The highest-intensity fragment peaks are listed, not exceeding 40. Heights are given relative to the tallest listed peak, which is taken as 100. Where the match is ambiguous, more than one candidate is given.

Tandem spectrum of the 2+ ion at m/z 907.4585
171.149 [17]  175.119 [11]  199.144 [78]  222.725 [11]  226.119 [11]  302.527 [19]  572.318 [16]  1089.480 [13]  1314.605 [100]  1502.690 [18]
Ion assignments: 175.119 y1, 572.318 y5, 1314.605 y11, 1502.690 y13, 199.144 b2, 171.149 a2, 226.119 int PQ
Candidates:
1. VVLSTPQEMEQPTAQR	good
Formula: C76H128N22O27S
Theoretical neutral mass: 1812.9040 Da
Precursor error: -0.9 ppm
Explained intensity: 85%
Backbone bonds with an ion: 5 of 15
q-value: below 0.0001
Neutral mass: 1812.902 Da
Residues whose order the peaks leave open: S4-T5, P6-Q11, P12-Q15

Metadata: The material is from Microbacterium sp. Experimental condition: strain: HG3. Enzyme used for proteolysis: trypsin. Note that the instrument was Q Exactive HF.